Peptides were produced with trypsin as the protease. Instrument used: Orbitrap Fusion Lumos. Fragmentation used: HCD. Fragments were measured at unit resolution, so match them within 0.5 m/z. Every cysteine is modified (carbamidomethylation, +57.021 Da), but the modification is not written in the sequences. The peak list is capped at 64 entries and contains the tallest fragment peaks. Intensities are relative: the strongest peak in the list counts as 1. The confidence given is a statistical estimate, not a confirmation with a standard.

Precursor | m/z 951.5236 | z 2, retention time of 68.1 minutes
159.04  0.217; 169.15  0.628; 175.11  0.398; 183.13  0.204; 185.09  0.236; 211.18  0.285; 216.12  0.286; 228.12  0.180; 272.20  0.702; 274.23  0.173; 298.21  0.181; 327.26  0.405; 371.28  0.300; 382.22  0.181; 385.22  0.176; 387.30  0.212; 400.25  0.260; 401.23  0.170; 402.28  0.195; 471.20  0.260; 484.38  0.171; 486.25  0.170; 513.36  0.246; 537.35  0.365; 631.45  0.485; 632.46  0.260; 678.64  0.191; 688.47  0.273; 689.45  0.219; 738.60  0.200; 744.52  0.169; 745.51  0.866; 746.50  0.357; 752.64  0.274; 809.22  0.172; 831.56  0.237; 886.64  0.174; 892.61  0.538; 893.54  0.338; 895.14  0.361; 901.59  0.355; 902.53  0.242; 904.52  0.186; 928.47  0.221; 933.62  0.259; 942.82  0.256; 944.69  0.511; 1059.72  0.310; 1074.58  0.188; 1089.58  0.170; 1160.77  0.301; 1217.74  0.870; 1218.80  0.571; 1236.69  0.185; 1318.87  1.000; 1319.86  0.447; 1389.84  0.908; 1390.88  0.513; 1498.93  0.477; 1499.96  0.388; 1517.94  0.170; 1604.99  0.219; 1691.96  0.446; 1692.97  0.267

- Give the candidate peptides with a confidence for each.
  LPSSQATGTDLSLFLVPR
Estimated confidence: almost certain, 99%

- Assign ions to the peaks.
  y1: 175.11
a2: 183.13
b2: 211.18
y2: 272.20
b3: 298.21
y3: 371.28
b4: 385.22
y4: 484.38
b5: 513.36
y5: 631.45
y5 M+1: 632.46
y6: 744.52
y7: 831.56
y17++: 895.14
precursor-H2O++: 942.82
y8: 944.69
y9: 1059.72
y10: 1160.77
y11: 1217.74
y11 M+1: 1218.80
y12: 1318.87
y12 M+1: 1319.86
y13: 1389.84
y13 M+1: 1390.88
y14: 1517.94
y15: 1604.99
y16: 1691.96
y16 M+1: 1692.97

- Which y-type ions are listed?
  y1, y2, y3, y4, y5, y6, y7, y8, y9, y10, y11, y12, y13, y14, y15, y16 and y17.

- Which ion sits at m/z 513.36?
  The annotation at m/z 513.36 is b5, which stands for the first 5 residues (LPSSQ), charge 1+.

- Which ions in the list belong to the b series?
  b2, b3, b4 and b5.

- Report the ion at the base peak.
  The identity of the m/z 1318.87 peak is y12: the last 12 residues (TGTDLSLFLVPR), charge 1+.